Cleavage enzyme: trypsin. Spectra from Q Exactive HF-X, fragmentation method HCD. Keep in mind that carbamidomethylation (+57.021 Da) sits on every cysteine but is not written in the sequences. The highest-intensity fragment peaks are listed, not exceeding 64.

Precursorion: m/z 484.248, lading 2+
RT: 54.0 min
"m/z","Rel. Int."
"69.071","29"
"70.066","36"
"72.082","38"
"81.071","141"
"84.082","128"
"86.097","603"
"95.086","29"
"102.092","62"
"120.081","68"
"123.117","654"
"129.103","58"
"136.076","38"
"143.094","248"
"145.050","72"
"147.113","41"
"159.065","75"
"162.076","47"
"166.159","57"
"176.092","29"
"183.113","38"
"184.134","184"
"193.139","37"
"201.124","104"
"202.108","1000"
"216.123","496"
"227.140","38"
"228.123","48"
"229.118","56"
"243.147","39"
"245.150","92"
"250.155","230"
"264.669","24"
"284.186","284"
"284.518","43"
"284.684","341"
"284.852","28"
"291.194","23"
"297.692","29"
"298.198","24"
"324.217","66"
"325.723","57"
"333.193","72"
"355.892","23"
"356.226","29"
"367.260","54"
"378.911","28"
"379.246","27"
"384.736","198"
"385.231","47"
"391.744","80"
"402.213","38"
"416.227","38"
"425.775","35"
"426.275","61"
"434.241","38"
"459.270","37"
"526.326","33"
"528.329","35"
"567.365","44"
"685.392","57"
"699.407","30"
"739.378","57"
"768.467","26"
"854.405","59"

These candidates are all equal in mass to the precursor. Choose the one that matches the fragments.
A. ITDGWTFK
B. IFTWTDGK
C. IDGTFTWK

Option C.

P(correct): 99%
What each peak is: {"imm. L/I": 86.097, "imm. K-NH3": 84.082, "a2": 201.124, "y2": 333.193, "imm. F": 120.081, "y7": 854.405, "y1-H2O": 129.103, "y6": 739.378, "b2": 229.118, "y1": 147.113, "y3": 434.241, "y3-H2O": 416.227}